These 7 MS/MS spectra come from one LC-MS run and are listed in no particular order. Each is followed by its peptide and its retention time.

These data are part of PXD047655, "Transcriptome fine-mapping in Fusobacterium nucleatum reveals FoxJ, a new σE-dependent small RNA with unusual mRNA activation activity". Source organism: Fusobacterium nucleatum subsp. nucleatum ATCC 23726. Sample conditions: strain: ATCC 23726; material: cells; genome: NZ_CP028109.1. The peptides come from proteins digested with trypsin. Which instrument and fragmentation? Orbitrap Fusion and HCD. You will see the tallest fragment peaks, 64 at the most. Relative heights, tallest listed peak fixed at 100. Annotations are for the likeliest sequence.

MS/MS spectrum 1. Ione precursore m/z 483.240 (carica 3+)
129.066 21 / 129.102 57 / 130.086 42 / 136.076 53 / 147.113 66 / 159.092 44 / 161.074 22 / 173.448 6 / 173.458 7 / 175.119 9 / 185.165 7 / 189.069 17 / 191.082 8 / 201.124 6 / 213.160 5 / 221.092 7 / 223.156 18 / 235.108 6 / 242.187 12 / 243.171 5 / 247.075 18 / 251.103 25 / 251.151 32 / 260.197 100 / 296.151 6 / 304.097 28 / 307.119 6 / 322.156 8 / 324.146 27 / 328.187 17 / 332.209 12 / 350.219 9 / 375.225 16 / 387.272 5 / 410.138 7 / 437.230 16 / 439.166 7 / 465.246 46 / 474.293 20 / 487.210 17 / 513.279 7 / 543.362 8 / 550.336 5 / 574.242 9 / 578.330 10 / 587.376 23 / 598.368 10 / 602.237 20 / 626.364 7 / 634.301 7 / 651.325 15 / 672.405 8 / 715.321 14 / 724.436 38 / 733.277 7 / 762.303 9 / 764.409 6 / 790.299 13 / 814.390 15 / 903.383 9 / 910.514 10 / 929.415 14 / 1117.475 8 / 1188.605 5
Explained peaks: y1 (147.113); y2 (260.197); y3 (375.225); y4 (474.293); y5 (587.376); y6 (724.436); y7 (910.514); y9 (1188.605); b2 (129.066); y1-H2O (129.102); y1-NH3 (130.086); y2-H2O (242.187); y2-NH3 (243.171); y10-H2O^2 (651.325); internal GM-CO (161.074); internal LV-CO (185.165); internal GM (189.069); internal LV (213.160); internal HL-CO (223.156); internal MD (247.075); internal HL (251.151); internal WH-CO (296.151); internal GMD (304.097); internal WH (324.146); internal LVD (328.187); internal HLV (350.219); internal MDY (410.138); internal WHL (437.230); internal HLVD (465.246); internal YWH (487.210); internal DYWH (602.237); imm(Y) (136.076); imm(W) (159.092)
Assignment: AGMDYWHLVDLK, 0.99
RT: 101.2 min

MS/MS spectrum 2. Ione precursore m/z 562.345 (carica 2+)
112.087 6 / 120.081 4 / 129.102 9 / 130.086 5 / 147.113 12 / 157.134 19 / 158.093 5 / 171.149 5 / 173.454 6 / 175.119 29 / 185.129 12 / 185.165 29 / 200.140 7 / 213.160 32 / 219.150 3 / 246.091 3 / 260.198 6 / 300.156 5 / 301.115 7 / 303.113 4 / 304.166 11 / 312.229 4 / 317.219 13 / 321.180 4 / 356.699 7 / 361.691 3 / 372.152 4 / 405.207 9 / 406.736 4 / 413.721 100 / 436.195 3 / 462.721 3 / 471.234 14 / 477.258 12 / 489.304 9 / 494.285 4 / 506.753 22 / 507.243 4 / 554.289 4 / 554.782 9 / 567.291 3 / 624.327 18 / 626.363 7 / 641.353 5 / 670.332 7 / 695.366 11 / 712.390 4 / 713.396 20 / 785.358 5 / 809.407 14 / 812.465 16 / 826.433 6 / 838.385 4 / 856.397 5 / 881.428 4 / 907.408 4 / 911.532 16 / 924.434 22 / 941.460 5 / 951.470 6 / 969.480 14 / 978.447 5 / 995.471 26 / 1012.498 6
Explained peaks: y1 (147.113); y2 (260.198); y5 (489.304); y6 (626.363); y7 (713.396); y8 (812.465); y8^2 (406.736); y9 (911.532); b2 (213.160); b3 (312.229); y1-H2O (129.102); y1-NH3 (130.086); a2 (185.165)
Assignment: VLVVSHGATLK, 0.99
RT: 50.4 min

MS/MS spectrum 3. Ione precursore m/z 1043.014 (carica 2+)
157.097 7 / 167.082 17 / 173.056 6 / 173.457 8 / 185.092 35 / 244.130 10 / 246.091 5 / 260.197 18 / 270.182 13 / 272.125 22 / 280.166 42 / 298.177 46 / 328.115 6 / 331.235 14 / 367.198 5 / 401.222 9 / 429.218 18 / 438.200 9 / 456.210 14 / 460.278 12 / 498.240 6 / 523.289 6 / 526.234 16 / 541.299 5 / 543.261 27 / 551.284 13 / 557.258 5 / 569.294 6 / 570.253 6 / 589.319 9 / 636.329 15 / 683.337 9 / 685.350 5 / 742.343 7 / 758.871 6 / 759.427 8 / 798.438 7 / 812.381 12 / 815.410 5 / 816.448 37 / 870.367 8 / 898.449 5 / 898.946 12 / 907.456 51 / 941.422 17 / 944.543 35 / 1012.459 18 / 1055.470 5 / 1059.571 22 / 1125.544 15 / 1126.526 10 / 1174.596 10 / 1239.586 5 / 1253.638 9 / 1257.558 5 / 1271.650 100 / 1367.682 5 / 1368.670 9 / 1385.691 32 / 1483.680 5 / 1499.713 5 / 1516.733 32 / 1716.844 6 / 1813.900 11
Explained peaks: y2 (260.197); y3 (331.235); y4 (460.278); y5 (589.319); y7 (759.427); y8 (816.448); y9 (944.543); y10 (1059.571); y11 (1174.596); y12 (1271.650); y12^2 (636.329); y13 (1385.691); y14 (1516.733); y14^2 (758.871); y15^2 (815.410); y16 (1716.844); y17 (1813.900); y17^2 (907.456); b2 (173.056); b3 (272.125); b5 (456.210); b6 (569.294); y8-H2O (798.438); y12-H2O (1253.638); y13-H2O (1367.682); y13-NH3 (1368.670); y14-NH3 (1499.713); y17-H2O^2 (898.449); y17-NH3^2 (898.946); b5-H2O (438.200); b6-H2O (551.284); a3 (244.130); a6 (541.299); internal GV (157.097); internal PS-H2O (167.082); internal PS (185.092); internal MN (246.091); internal PSI-H2O (280.166); internal PSI (298.177); internal PDD (328.115); internal PSIM (429.218); internal PSIMN (543.261); internal PDDKGG (570.253)
Assignment: DGVPSIMNPDDKGGLEEALK, 0.99
RT: 89.1 min

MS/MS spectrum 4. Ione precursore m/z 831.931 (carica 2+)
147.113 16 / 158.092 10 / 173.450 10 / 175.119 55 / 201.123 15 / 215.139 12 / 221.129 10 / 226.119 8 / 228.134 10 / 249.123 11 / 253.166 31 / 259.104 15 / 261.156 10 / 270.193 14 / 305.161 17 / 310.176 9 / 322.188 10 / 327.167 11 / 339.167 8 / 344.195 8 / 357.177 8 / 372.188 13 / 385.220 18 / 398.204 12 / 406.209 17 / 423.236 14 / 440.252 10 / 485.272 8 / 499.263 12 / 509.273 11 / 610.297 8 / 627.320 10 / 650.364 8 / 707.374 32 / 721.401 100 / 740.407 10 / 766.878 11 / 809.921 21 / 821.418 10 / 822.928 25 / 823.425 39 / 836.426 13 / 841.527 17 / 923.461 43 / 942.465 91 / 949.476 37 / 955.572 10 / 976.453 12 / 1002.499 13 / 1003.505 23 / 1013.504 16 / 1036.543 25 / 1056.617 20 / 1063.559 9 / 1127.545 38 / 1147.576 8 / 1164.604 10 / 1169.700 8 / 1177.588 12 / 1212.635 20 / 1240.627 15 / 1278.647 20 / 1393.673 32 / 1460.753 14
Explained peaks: y1 (175.119); y2 (322.188); y3 (423.236); y5 (650.364); y6 (721.401); y7 (836.426); y8 (923.461); y9 (1036.543); y10 (1164.604); y11 (1278.647); y12 (1393.673); b2 (270.193); b3 (385.220); b4 (499.263); b5 (627.320); b6 (740.407); b8 (942.465); b9 (1013.504); b10 (1127.545); b11 (1240.627); y1-NH3 (158.092); y2-NH3 (305.161); y3-NH3 (406.209); y10-NH3 (1147.576); y13-NH3^2 (766.878); b2-NH3 (253.166); b5-NH3 (610.297); a11 (1212.635); prec-H2O^2 (822.928); prec-NH3^2 (823.425); internal IT (215.139); internal TF-CO (221.129); internal NI (228.134); internal TF (249.123)
Assignment: IRDNQLSDANITFR, 0.99
Probable co-eluting peptide: LSGNLNIGANPTAQYK (2+, m/z 830.94): y1 (147.113); b2 (201.123); y2 (310.176); b4 (372.188); b5 (485.272); y4 (509.273); y6 (707.374); y7 (821.418); y9 (949.476); y14 (1460.753)
RT: 68.6 min

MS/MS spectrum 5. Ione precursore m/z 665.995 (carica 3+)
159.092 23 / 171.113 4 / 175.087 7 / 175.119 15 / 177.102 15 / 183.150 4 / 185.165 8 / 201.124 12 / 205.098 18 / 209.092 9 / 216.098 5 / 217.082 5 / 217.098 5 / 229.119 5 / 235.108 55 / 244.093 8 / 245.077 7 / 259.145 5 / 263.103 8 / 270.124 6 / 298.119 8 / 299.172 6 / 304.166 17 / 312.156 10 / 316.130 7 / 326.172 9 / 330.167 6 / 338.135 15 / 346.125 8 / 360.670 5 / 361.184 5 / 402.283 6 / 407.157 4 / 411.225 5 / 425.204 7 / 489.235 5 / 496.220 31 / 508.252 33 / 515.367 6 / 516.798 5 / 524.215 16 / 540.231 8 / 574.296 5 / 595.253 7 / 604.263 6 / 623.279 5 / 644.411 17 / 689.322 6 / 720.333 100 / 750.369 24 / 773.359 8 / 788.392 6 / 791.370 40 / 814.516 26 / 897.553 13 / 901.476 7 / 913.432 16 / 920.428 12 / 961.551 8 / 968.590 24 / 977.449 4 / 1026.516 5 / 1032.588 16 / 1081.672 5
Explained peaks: y1 (175.119); y3 (402.283); y4 (515.367); y5 (644.411); y7 (814.516); y8 (961.551); y9 (1032.588); y9^2 (516.798); b2 (263.103); y8-CH4SO (897.553); y9-CH4SO (968.590); y10-CH4SO (1081.672); a2 (235.108); internal ETD (346.125)
Assignment: DFNETDEIAM(+15.99)GIEIVKR, 0.99
Probable co-eluting peptide: QPEWAPDFGER (2+, m/z 666.30): y3 (361.184); y4 (508.252); y5 (623.279); y6 (720.333); y7 (791.370); y8 (977.449)
RT: 96.6 min

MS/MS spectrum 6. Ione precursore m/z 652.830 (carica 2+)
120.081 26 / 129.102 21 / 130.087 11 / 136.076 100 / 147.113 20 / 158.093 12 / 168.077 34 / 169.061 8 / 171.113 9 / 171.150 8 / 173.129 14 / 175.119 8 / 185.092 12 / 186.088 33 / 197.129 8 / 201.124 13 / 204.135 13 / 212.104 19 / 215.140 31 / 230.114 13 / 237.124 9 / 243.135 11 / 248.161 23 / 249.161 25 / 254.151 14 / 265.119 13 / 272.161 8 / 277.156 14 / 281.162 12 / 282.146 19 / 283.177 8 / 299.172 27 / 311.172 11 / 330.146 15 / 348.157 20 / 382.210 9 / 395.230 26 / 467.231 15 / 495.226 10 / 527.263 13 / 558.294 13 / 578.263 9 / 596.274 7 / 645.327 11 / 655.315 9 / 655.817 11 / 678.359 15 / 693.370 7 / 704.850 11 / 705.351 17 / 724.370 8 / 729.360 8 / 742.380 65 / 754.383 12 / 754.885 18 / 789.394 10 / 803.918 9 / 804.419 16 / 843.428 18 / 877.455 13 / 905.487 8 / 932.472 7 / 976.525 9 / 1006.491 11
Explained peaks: y1 (147.113); y2 (248.161); y3 (395.230); y4 (558.294); y5 (645.327); y6 (742.380); y7 (843.428); y8 (1006.491); b2 (186.088); b3 (299.172); y1-H2O (129.102); y1-NH3 (130.087); y6-H2O (724.370); b2-H2O (168.077); b2-NH3 (169.061); b3-H2O (281.162); b3-NH3 (282.146); b7-H2O (729.360); a2 (158.093); internal GI (171.113); internal PS (185.092); internal YT-CO (237.124); internal IY-CO (249.161); internal YT (265.119); internal IY (277.156); internal PSY-H2O (330.146); internal PSY (348.157); internal PSYF (495.226); internal PSYFT (596.274); imm(F) (120.081); imm(Y) (136.076)
Assignment: QGIYTPSYFTK, 0.99
RT: 76.5 min

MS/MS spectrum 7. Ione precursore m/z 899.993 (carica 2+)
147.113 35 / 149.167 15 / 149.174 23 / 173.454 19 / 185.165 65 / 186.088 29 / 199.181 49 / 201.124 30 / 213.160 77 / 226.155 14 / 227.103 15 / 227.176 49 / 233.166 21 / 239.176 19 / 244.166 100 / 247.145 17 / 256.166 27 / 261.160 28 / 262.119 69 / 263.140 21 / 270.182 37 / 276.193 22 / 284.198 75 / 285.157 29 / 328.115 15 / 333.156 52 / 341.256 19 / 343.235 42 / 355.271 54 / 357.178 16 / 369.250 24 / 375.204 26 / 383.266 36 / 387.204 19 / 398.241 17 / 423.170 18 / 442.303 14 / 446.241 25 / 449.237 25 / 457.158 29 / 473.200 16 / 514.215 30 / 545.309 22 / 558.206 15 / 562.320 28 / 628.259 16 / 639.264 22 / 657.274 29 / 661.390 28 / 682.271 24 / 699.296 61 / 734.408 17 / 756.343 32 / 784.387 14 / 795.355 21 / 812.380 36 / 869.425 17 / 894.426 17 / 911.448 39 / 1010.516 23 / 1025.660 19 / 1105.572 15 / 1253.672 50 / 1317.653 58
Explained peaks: y1 (147.113); y2 (261.160); y4 (449.237); y5 (562.320); y6 (661.390); y10 (1105.572); y12 (1317.653); b2 (227.176); b3 (284.198); b4 (383.266); a2 (199.181); a4 (355.271); internal GVV (256.166); internal LGV (270.182); internal PDD (328.115); internal LGVV (369.250); internal PDDE (457.158); internal PDDET (558.206); internal PDDETV (657.274)
Assignment: LLGVVPDDETVVISTNK, 0.99
Probable co-eluting peptide: VLFNAPESAENAIVVPK (2+, m/z 899.49): b2 (213.160); y2 (244.166); y3 (343.235); y4 (442.303); b5 (545.309); y12 (1253.672)
RT: 91.9 min